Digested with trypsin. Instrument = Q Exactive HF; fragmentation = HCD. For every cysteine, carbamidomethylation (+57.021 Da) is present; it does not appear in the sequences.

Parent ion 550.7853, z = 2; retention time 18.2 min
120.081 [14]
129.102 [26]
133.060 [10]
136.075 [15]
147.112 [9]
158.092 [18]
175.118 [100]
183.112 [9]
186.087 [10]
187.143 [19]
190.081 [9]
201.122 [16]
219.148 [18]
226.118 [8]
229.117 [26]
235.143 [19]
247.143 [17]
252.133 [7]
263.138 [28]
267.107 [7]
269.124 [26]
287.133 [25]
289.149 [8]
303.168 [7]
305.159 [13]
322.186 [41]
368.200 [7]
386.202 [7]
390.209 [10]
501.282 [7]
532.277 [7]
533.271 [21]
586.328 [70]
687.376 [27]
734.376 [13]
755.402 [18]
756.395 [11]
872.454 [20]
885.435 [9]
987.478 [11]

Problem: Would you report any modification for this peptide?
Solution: The answer is no.

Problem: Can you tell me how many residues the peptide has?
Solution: 10 residues long.

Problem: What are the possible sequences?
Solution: LDGQTPVSQR (confidence 99%)

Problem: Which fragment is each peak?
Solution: {"158.092": "y1-NH3", "175.118": "y1", "201.122": "a2", "229.117": "b2", "269.124": "int GQT-H2O", "287.133": "int GQT", "390.209": "y3", "586.328": "y5", "687.376": "y6", "872.454": "y8", "987.478": "y9"}

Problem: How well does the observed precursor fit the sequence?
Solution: Computed m/z 550.7884, giving -5.6 ppm error.

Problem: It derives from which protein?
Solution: DNA repair and recombination protein RAD54B (Rad54b, Q6PFE3), residues 668 to 677.